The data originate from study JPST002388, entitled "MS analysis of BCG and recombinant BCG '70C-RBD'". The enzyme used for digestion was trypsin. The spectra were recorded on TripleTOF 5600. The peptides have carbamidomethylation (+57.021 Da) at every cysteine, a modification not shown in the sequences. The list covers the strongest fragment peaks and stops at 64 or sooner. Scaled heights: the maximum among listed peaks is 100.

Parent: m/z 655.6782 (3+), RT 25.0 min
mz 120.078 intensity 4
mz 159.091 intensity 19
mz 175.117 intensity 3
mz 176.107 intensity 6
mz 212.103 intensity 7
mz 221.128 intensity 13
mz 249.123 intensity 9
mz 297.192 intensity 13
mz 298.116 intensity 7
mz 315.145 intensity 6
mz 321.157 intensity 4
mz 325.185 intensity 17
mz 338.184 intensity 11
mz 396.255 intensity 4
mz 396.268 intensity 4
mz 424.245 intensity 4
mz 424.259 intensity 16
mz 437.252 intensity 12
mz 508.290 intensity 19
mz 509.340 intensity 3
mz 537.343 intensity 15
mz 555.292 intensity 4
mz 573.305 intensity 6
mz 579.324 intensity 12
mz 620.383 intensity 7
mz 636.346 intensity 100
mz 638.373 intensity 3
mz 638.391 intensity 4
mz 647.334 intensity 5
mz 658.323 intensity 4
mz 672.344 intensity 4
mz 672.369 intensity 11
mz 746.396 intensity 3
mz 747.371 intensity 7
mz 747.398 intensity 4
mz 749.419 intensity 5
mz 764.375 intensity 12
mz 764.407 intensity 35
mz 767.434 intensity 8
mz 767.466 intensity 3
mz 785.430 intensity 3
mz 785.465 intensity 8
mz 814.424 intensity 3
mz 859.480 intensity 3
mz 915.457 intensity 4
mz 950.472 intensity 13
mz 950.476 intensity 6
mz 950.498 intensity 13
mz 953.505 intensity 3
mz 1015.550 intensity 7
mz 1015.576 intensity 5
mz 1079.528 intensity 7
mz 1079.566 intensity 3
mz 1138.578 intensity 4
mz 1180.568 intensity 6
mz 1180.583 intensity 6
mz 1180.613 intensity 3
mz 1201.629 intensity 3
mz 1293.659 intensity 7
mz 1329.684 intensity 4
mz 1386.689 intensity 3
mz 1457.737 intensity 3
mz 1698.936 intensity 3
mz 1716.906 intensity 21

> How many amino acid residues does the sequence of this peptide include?
A total of 18 residues.

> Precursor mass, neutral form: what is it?
1964.013 Da, calculated as (m/z − 1.00728) × 3.

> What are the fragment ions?
175.12 -> y1+, 338.18 -> y2+, 437.25 -> y3+, 508.29 -> y4+, 579.32 -> y5+, 636.35 -> y6+, 764.41 -> y7+, 950.48 -> y8+, 1079.53 -> y9+, 1180.57 -> y10+, 1293.66 -> y11+, 647.33 -> y11++, 1716.91 -> y16+, 249.12 -> b2+, 573.31 -> b6+, 672.37 -> b7+, 785.47 -> b8+, 1015.55 -> b10+, 1201.63 -> b11+, 1329.68 -> b12+, 1386.69 -> b13+, 1457.74 -> b14+, 321.16 -> y2-NH3+, 747.37 -> y7-NH3+, 555.29 -> b6-H2O+, 767.43 -> b8-H2O+, 221.13 -> a2+, 212.10 -> int(PGG), 315.15 -> int(WQ), 325.19 -> int(PGGL), 424.26 -> int(PGGLV), 537.34 -> int(PGGLVL), 120.08 -> Imm-F, 159.09 -> Imm-W

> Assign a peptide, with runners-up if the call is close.
FTPGGLVLTEWQGAAVYR
Match confidence: 0.99
Next best: nothing close

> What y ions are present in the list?
y1, y2, y3, y4, y5, y6, y7, y8, y9, y10, y11 and y16.